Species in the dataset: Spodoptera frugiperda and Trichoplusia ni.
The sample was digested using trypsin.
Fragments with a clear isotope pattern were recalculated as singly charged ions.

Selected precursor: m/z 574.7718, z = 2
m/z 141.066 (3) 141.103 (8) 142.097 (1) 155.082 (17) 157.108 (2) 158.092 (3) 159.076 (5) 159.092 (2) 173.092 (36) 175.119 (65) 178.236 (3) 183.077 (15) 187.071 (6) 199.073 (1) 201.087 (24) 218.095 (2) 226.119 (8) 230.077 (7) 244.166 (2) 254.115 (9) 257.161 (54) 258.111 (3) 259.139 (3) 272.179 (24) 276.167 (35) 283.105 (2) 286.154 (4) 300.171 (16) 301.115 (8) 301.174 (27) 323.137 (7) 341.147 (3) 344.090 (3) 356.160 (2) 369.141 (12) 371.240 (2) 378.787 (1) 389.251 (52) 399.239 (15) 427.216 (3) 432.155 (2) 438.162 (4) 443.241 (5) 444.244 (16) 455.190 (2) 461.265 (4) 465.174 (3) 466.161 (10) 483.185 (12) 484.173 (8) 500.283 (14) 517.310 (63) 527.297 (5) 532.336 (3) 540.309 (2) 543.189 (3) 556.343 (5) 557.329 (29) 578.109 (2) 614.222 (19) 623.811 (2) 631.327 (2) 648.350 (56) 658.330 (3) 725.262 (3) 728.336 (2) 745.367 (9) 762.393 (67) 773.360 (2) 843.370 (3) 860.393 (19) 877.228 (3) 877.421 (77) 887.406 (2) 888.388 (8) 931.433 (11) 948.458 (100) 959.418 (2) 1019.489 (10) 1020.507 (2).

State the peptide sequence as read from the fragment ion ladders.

Given a precursor m/z of 574.7718 and a charge of 2+, the neutral mass equals 1147.529 Da.

y series read C-terminus first; origin at water plus a proton (19.018):
y1 175.119: +156.101 = R
y2 276.167: +101.048 = T
y3 389.251: +113.084 = L/I
y4 517.310: +128.059 = Q
y5 648.350: +131.040 = M
y6 762.393: +114.043 = N
y7 877.421: +115.028 = D
y8 948.458: +71.037 = A
y9 1019.489: +71.031 = A
The gap from the last y ion to the whole peptide (MH+) is 129.05, which corresponds to E

With a calculated mass of 1147.529 Da, EAADNMQLTR is the matched peptide. The mass differences alone cannot distinguish L from I.

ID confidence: confident
What each peak is: 175.119: y(1) | 276.167: y(2) | 389.251: y(3) | 517.310: y(4) | 648.350: y(5) | 762.393: y(6) | 877.421: y(7) | 948.458: y(8) | 1019.489: y(9) | 201.087: b(2) | 157.108: y(1)-18 | 158.092: y(1)-17 | 259.139: y(2)-17 | 371.240: y(3)-18 | 500.283: y(4)-17 | 631.327: y(5)-17 | 745.367: y(6)-17 | 860.393: y(7)-17 | 931.433: y(8)-17 | 183.077: b(2)-18 | 254.115: b(3)-18 | 369.141: b(4)-18 | 483.185: b(5)-18 | 484.173: b(5)-17 | 614.222: b(6)-18 | 173.092: a(2) | 159.076: int AD-28 | 187.071: int AD | 230.077: int DN | 258.111: int AAD | 301.115: int ADN | 432.155: int ADNM